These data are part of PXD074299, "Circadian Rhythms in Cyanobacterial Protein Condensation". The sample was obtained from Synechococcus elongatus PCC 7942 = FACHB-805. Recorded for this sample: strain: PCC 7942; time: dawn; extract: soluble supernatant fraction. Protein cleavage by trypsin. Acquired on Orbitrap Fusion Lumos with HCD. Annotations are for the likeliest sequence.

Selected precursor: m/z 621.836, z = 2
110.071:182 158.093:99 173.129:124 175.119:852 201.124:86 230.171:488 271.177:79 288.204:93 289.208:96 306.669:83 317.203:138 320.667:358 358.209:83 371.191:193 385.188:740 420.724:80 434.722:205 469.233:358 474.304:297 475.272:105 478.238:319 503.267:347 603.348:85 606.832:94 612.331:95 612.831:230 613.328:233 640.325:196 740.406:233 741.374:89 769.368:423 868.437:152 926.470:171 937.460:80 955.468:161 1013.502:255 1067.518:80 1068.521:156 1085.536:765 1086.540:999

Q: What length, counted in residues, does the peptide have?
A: 9 residues.

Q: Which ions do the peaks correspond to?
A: 110.07 -> immonium H, 158.09 -> y1-NH3, 173.13 -> SI-CO internal, 175.12 -> y1, 201.12 -> SI internal, 230.17 -> whole tag, 271.18 -> y2-NH3, 288.20 -> y2, 289.21 -> a1, 317.20 -> b1, 320.67 -> b4^2+, 358.21 -> y3-NH3, 385.19 -> b5^2+, 434.72 -> b6^2+, 469.23 -> b7-H2O^2+, 474.30 -> y4, 475.27 -> a3, 478.24 -> b7^2+, 503.27 -> b3, 603.35 -> y5, 612.33 -> a4, 612.83 -> parent-H2O^2+, 613.33 -> parent-NH3^2+, 640.33 -> b4, 740.41 -> y6, 741.37 -> a5, 769.37 -> b5, 868.44 -> b6, 926.47 -> y8, 937.46 -> b7-H2O, 955.47 -> b7

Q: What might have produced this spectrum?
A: (+229.16)-SGEHEVSIR
Chance of being right: 99%

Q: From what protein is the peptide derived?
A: D-alanine--D-alanine ligase (ddl, Q31KL4), residues 14 to 22.

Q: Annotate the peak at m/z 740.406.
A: The peak at m/z 740.406 belongs to y6, i.e. the last 6 residues (HEVSIR), charge 1+.